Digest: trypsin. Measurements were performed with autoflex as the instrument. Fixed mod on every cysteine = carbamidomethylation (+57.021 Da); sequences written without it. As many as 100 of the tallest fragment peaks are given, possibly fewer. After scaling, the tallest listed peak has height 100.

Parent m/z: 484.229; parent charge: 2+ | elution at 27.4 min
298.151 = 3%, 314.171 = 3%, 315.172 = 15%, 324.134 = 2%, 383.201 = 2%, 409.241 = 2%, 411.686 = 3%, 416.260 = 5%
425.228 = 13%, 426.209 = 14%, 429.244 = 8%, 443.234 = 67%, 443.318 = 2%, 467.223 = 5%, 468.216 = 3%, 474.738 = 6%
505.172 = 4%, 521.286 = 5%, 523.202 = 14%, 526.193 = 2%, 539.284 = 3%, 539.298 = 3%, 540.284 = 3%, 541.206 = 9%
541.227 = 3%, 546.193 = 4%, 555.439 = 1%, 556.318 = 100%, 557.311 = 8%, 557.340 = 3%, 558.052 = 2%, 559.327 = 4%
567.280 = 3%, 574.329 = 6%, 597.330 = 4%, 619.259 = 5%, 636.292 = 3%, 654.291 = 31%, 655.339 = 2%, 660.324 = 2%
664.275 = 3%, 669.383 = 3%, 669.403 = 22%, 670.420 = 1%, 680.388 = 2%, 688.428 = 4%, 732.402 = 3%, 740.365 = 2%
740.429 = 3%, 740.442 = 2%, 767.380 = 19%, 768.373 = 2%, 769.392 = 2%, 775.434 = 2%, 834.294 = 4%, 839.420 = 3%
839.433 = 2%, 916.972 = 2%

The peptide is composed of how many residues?
The peptide is 8 residues long.

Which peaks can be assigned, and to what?
556.32: y5-H3PO4 | 443.23: y4-H3PO4 | 654.29: y5 | 669.40: y6-H3PO4 | 767.38: y6 | 315.17: y3-H3PO4 | 523.20: y4-H2O | 541.21: y4 | 636.29: y5-H2O | 314.17: b3 | 409.24: b4-H2O | 740.44: y7-H3PO4

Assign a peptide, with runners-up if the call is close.
EALLQAS(+79.97)R (confidence 0.99)

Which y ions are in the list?
y4, y5 and y6.

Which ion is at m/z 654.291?
The ion observed at m/z 654.291 is y5. It represents the last 5 residues (LQASR), charge 1+.